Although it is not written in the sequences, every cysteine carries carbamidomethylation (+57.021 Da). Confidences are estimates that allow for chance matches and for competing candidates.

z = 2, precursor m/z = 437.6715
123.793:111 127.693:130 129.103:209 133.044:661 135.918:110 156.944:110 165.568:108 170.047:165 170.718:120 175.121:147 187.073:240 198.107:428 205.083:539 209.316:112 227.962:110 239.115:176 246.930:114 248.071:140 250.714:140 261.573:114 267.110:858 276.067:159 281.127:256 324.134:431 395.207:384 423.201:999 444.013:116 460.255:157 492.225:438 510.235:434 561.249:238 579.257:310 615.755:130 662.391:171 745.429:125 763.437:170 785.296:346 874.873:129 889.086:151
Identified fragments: 423.201 b4; 267.110 b2; 133.044 immonium C(cam); 205.083 y2; 492.225 b5-H2O; 510.235 b5; 324.134 b3; 395.207 a4; 785.296 b7; 187.073 y2-H2O; 239.115 a2; 276.067 int(CD); 248.071 int(SC)
Candidate sequences:
#1 HEGVSCDA - near certain
PTMs: only the fixed ones
Chemical formula: C33H51N11O15S
Monoisotopic mass: 873.3287 Da
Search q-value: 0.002
Neutral mass: 873.328 Da
Peptide ends: one end was not made by the enzyme

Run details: Digestion of the proteins employed trypsin. Acquisition details: instrument Orbitrap Exploris 480, fragmentation HCD.